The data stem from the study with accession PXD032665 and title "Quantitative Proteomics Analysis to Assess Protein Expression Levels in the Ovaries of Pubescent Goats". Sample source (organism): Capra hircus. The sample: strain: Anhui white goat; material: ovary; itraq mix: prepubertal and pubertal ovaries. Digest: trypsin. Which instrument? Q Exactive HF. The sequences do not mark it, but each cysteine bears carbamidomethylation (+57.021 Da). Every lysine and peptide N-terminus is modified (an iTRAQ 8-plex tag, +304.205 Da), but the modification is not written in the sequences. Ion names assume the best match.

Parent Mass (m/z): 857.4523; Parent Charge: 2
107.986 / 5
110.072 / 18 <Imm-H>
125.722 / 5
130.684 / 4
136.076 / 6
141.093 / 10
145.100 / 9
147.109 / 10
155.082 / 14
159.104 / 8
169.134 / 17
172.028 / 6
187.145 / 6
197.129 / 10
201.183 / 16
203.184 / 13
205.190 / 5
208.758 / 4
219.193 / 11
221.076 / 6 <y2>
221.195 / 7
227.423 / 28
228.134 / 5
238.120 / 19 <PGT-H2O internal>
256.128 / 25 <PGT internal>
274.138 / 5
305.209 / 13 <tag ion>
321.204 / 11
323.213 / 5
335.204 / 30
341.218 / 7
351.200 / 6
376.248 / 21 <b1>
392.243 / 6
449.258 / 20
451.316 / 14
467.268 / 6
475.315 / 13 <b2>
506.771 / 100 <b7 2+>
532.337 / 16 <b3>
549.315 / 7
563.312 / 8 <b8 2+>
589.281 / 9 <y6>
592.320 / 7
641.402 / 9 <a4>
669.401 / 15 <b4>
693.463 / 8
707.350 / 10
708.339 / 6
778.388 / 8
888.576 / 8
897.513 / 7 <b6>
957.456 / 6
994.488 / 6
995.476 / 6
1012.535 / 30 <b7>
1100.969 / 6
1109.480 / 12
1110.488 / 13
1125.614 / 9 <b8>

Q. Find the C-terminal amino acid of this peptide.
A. D = aspartate.

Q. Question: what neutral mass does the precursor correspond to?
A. (m/z − 1.00728) × 2 = 1712.890 Da.

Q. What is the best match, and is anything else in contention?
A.
1. AVGHLDDLPGTLSD (0.99)

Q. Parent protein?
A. Hemoglobin subunit alpha-1 (HBA1, P0CH25), residues 70 to 83; the same sequence is also encoded elsewhere (other genes: 5).

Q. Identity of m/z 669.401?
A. That peak, m/z 669.401, is b4: the first 4 residues (AVGH), charge 1+.

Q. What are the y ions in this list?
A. y2 and y6.

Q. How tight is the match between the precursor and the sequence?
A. +0.7 ppm, based on a calculated m/z of 857.4517.